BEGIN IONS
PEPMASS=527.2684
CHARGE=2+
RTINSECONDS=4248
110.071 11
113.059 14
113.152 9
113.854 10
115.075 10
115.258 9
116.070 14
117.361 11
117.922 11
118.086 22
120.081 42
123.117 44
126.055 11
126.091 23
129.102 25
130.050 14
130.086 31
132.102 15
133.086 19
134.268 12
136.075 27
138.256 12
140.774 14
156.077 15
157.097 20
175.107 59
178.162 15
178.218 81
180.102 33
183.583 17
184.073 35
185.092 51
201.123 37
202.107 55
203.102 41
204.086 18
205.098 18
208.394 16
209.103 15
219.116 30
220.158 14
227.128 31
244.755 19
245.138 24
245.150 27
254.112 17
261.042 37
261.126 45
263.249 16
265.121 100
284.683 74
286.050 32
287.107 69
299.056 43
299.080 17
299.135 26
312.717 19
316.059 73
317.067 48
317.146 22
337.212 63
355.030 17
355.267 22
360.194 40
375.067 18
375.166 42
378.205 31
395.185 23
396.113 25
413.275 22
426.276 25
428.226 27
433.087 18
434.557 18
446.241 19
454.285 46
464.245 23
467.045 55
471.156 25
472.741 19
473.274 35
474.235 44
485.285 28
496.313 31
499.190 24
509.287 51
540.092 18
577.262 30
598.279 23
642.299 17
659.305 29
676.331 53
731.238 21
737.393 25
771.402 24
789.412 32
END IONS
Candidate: TTNPYVLM(+15.99)V, 0.99
PTMs: oxidation on M8 | Precursor mass error: +1.0 ppm | Matched intensity: 29% | Bonds covered: 6 of 8 | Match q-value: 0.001 | Organism: Homo sapiens | Observed mass: 1052.522 Da | Order taken from the database: P4-Y5
Peak labels: 118.09 y1+, 136.08 imm. Y, 175.11 a2+, 185.09 b2-H2O+, 201.12 y2-CH4SO+, 203.10 b2+, 265.12 y2+, 299.14 b3-H2O+, 317.15 b3+, 360.19 y3-H2O+, 375.17 int. NPY, 378.21 y3+, 413.28 y4-CH4SO+, 473.27 int. PYVL, 474.24 int. NPYV, 577.26 b5+, 659.31 b6-NH3+, 676.33 b6+, 737.39 y6+, 771.40 b7-H2O+, 789.41 b7+

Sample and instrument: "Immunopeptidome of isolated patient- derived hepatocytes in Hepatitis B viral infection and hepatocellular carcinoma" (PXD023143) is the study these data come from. Taxon: Homo sapiens. Keep in mind that nobody digested this sample with a protease before measuring it. Instrument: Orbitrap Fusion Lumos, HCD.